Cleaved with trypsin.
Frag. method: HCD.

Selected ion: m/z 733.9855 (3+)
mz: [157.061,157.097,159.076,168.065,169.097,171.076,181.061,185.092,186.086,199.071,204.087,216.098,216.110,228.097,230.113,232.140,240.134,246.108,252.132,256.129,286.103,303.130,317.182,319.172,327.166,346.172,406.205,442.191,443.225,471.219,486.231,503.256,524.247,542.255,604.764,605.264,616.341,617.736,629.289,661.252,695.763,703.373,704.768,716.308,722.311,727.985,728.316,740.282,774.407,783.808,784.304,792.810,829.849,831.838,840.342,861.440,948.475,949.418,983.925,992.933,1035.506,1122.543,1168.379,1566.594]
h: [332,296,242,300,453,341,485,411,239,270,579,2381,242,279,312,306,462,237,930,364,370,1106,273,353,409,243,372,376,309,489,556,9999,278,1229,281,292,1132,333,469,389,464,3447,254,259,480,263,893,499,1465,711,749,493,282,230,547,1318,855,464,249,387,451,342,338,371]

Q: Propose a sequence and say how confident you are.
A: SQSPAASDC[Carbamidomethyl]SSSSSSASLPSSGR
Estimated confidence: very strong, 99%

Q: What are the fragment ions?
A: {"157.10": "internal SP-CO", "159.08": "internal AS", "169.10": "internal PA", "185.09": "internal SP", "199.07": "b2-NH3", "216.10": "b2", "228.10": "internal SSA-H2O", "230.11": "internal AAS", "232.14": "y2", "240.13": "internal PAA", "246.11": "internal SSA", "252.13": "y5^2+", "256.13": "internal SPA", "286.10": "b3-NH3", "303.13": "b3", "319.17": "y3", "327.17": "internal SPAA", "406.21": "y4", "442.19": "internal PAASD", "443.23": "a5", "471.22": "b5", "486.23": "y5-NH3", "503.26": "y5", "524.25": "b6-H2O", "542.26": "b6", "616.34": "y6", "629.29": "b7", "703.37": "y7", "727.99": "precursor-H2O^3+", "728.32": "precursor-NH3^3+", "774.41": "y8", "829.85": "y17^2+", "861.44": "y9", "948.48": "y10", "949.42": "y20^2+", "983.93": "y21-H2O^2+", "992.93": "y21^2+", "1035.51": "y11", "1122.54": "y12", "1566.59": "b17-H2O"}

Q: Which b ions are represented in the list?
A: b2, b3, b5, b6 and b7.

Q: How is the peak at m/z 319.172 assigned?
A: m/z 319.172 represents y3, namely the last 3 residues (SGR), charge 1+.

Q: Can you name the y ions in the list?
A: y2, y3, y4, y5, y6, y7, y8, y9, y10, y11, y12, y17, y20 and y21.

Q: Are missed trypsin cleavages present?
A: Missed sites: 0.